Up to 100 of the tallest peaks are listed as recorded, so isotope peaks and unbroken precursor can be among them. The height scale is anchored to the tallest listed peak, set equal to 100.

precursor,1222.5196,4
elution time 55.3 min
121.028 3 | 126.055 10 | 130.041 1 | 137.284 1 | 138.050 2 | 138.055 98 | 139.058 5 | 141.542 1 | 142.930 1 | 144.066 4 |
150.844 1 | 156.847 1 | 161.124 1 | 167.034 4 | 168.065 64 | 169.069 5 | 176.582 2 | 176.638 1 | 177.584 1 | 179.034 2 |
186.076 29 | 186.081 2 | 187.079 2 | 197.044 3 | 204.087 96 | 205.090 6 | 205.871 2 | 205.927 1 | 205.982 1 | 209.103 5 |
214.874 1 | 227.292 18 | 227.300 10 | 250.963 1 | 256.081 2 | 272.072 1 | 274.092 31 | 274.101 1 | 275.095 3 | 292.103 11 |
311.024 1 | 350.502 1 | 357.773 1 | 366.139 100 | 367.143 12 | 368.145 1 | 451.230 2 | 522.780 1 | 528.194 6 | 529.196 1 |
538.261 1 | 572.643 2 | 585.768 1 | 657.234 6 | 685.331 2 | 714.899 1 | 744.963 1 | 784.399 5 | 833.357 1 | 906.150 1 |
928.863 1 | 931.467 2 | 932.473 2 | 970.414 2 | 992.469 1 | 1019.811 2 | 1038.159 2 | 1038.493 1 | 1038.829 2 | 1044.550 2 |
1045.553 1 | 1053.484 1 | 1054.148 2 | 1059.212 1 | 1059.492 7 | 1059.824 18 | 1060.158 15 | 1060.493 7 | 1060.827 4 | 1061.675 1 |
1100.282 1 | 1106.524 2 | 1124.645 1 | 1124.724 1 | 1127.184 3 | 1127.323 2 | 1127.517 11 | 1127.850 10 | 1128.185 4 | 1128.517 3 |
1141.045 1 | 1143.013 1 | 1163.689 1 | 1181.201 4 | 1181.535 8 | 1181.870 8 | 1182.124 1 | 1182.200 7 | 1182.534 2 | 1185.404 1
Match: HAELSFVFLTDGVTGN[Glycan:HexNAc4Hex5NeuAc1]DSLHESAHSM[Oxidation]R (high, 90%)
PTMs: an N-glycan of composition HexNAc4Hex5NeuAc1 on N16 and oxidation on M26
Molecular formula: C200H312N42O97S
Monoisotopic mass: 4886.0493 Da
Precursor error: -0.0 ppm
Matched intensity: 84%
Cleavages seen: 10 of 26
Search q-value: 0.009
Organism: Homo sapiens
Observed mass: 4886.049 Da
Order not fixed by the main ion series: H1-A2, E3-L4, T10-D17, S18-L19, E21-R27
Annotation:
oxonium HexNAc fragment 138.06
oxonium HexNAc fragment isotope 139.06
oxonium HexNAc fragment 144.07
oxonium HexNAc-2H2O 168.07
oxonium HexNAc-2H2O isotope 169.07
oxonium HexNAc-H2O 186.08
oxonium HexNAc-H2O isotope 187.08
oxonium HexNAc 204.09
oxonium HexNAc isotope 205.09
b2 209.10
oxonium NeuAc-H2O 274.09
TDG internal 274.10
oxonium NeuAc-H2O isotope 275.10
oxonium NeuAc 292.10
oxonium HexHexNAc 366.14
oxonium HexHexNAc isotope 367.14
oxonium HexHexNAc 2nd isotope 368.15
b4 451.23
b9++ 522.78
oxonium Hex2HexNAc 528.19
oxonium Hex2HexNAc isotope 529.20
b5 538.26
y10++ 585.77
oxonium HexHexNAcNeuAc 657.23
b6 685.33
b7 784.40
y7 833.36
b8 931.47
b8 isotope 932.47
y8 970.41
b9 1044.55
b9 isotope 1045.55
Y1+++ 1059.49
Y1+++ isotope 1059.82
Y1+++ 2nd isotope 1060.16
Y1+++ 3rd isotope 1060.49
Y2+++ 1127.18
Y2+++ isotope 1127.52
Y2+++ 2nd isotope 1127.85
Y2+++ 3rd isotope 1128.19
Y3+++ 1181.20
Y3+++ isotope 1181.54
Y3+++ 2nd isotope 1181.87
Y3+++ 3rd isotope 1182.20

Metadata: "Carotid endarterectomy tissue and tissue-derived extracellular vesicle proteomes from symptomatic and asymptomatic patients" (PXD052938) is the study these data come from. Sample source (organism): Homo sapiens. The proteins were cleaved with trypsin. Instrument: Orbitrap Exploris 480 (fragmentation by HCD).